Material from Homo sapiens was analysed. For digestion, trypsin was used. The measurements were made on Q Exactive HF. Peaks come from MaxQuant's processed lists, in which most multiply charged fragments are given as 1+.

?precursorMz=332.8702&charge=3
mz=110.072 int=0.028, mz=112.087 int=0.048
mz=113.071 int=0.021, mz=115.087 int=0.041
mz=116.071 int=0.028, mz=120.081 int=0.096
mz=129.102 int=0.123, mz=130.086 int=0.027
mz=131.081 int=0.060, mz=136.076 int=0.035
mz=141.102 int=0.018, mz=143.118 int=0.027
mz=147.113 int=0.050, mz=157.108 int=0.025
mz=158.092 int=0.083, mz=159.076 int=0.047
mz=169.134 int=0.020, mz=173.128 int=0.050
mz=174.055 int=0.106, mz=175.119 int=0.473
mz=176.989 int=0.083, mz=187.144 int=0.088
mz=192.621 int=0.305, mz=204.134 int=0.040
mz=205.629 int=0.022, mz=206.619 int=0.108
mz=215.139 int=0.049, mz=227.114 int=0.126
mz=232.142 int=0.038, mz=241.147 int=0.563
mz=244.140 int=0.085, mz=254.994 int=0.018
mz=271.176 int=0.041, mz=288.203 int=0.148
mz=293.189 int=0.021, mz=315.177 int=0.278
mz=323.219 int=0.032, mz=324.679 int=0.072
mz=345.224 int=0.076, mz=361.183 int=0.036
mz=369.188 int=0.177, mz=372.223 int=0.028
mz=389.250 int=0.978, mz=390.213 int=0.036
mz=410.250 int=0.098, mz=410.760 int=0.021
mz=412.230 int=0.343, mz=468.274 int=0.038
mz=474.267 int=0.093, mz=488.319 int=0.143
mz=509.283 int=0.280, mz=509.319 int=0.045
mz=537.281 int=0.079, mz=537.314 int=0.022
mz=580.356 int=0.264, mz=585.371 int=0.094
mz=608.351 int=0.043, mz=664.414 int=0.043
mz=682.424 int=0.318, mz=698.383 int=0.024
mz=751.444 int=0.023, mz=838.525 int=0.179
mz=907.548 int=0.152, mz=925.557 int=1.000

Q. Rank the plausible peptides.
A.
* ASRPPVTLR (confidence 99%)

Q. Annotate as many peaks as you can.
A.
y1 175.119
y2 288.203
y3 389.250
y4 488.319
y5 585.371
y5++ 293.189
y6 682.424
y7 838.525
y8 925.557
b2 159.076
b3 315.177
b3++ 158.092
b4 412.230
b4++ 206.619
b5 509.283
b6 608.351
y1-H2O 157.108
y2-NH3 271.176
y3-NH3 372.223
y6-H2O 664.414
y7-H2O++ 410.760
y8-H2O 907.548
a2 131.081
a6 580.356
int TL-CO 187.144
int TL 215.139
int SR 244.140
immonium R-NH3 112.087

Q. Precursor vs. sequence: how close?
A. Calculated m/z 332.8698 implies an error of +1.2 ppm.

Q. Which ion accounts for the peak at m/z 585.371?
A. What appears at m/z 585.371 is y5, namely the last 5 residues (PVTLR), charge 1+.

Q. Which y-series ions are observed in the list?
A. y1, y2, y3, y4, y5, y6, y7 and y8.